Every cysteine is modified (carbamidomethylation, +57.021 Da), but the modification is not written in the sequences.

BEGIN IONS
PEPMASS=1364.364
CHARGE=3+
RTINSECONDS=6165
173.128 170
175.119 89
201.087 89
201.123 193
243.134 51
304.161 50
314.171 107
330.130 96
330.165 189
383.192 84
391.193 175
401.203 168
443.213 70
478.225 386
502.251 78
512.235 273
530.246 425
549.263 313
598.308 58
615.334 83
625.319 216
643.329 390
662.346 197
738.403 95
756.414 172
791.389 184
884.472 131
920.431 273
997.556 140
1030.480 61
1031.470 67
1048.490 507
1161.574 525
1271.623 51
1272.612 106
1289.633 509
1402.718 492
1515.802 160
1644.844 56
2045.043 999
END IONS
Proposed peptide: (+42.01)-SRDEIFAQSKESEKKLKSLEAEILQLQEELASSER (highly likely)
Modifications: acetylation on the N-terminus; Chemical formula: C175H292N48O64; Calculated monoisotopic mass: 4090.1070 Da; Matched intensity: 80%; Protein: Myosin-10 (MYH10, P35580); Position in protein: 1667-1701; Protein's organism: Homo sapiens; Observed mass: 4090.070 Da
Annotated peaks:
175.119 → y1
304.161 → y2
391.193 → y3
478.225 → y4
549.263 → y5
662.346 → y6
791.389 → y7
920.431 → y8
1048.490 → y9
1161.574 → y10
1289.633 → y11
1402.718 → y12
1515.802 → y13
1644.844 → y14
2045.043 → y18
1030.480 → y9-H2O
1031.470 → y9-NH3
1271.623 → y11-H2O
1272.612 → y11-NH3
530.246 → b9-NH3 2+
173.128 → internal SL-CO
201.087 → internal EA
201.123 → internal SL
243.134 → internal EI
314.171 → internal LEA
330.130 → internal EAE
330.165 → internal SLE
401.203 → internal SLEA
443.213 → internal LEAE

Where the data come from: The specimen is from Homo sapiens. Conditions of this sample: material: kidney tissue; method: LC-MS/MS, Q Exactive HF. The peptide ions were fragmented by HCD.